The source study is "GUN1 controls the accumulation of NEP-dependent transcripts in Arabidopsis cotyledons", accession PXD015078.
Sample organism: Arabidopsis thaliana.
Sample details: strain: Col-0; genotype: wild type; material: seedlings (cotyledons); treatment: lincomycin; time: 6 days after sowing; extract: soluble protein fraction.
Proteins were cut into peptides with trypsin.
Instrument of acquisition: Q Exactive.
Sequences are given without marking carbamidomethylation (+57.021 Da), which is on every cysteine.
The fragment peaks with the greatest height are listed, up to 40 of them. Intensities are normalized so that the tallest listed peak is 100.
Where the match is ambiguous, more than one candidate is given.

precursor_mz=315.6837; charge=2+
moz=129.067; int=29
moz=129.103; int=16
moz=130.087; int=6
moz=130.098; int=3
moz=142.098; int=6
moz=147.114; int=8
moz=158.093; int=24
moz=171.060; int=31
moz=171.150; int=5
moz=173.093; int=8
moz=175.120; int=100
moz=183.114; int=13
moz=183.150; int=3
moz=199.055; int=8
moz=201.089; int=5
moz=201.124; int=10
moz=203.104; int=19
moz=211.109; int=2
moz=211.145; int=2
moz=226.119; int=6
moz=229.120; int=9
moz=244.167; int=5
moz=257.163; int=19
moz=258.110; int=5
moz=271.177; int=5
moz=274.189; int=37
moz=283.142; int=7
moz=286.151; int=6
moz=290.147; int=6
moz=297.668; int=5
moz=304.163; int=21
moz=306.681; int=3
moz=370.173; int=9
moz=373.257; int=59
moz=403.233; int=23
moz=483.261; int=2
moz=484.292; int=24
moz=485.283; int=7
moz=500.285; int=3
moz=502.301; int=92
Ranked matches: unassigned
Measured neutral mass: 629.353 Da